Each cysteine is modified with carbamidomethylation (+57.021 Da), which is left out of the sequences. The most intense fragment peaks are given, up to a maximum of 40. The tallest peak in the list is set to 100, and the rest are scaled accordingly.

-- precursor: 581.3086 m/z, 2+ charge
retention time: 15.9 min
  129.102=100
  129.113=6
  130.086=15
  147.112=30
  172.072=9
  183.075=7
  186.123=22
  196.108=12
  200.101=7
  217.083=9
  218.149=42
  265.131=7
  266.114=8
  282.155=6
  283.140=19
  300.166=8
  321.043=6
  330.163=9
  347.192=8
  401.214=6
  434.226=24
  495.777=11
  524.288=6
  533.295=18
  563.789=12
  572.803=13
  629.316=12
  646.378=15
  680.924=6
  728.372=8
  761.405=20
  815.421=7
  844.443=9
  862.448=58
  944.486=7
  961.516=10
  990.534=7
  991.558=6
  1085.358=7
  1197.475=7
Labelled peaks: y1 at 147.11, y2 at 218.15, y3 at 347.19, y4 at 434.23, y5 at 533.30, y6 at 646.38, y7 at 761.41, y8 at 862.45, y9 at 990.53, y9^2 at 495.78, y10^2 at 524.29, b2 at 172.07, b3 at 300.17, b4 at 401.21, b6 at 629.32, b8 at 815.42, y1-18 at 129.10, y1-17 at 130.09, y3-17 at 330.16, y8-18 at 844.44, b3-18 at 282.16, b3-17 at 283.14, parent-17^2 at 572.80, GK internal at 186.12, TD internal at 217.08
Sequence: NGKTDIVSEAK
Match confidence: secure, 99%
Mods: none
Formula: C48H84N14O19
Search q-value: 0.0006
Measured neutral mass: 1160.603 Da
Residues whose order the peaks leave open: none

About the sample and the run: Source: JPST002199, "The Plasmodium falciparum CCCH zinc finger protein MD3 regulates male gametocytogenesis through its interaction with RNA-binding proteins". Sample details: organism: Plasmodium falciparum. Digestion enzyme: trypsin. Ions fragmented via HCD.